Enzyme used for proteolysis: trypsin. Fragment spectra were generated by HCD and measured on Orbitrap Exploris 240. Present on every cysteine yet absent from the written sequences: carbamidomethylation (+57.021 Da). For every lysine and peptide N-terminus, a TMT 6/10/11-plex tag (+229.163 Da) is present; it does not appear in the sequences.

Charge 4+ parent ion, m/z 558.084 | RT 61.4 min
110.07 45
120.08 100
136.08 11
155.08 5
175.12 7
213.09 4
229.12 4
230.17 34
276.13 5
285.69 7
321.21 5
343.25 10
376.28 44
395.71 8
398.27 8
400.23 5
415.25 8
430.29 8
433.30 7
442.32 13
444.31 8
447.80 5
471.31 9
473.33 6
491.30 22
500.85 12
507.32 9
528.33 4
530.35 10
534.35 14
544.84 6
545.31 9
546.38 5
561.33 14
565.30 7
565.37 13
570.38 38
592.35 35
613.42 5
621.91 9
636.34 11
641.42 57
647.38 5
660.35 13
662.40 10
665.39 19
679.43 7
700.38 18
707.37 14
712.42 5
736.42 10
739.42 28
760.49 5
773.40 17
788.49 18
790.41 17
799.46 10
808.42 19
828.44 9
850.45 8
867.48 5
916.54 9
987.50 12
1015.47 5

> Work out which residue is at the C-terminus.
K (lysine).

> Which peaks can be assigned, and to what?
376.28 [y1+]; 473.33 [y2+]; 530.35 [y3+]; 444.31 [y4++]; 500.85 [y5++]; 565.37 [y6++]; 621.91 [y7++]; 679.43 [y8++]; 343.25 [b1+]; 430.29 [b2+]; 561.33 [b3+]; 773.40 [b5+]; 987.50 [b7+]; 230.17 [whole tag]

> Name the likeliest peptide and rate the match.
ISMPDVDLELKGPK
Conf.: almost certain

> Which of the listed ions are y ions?
y1, y2, y3, y4, y5, y6, y7 and y8.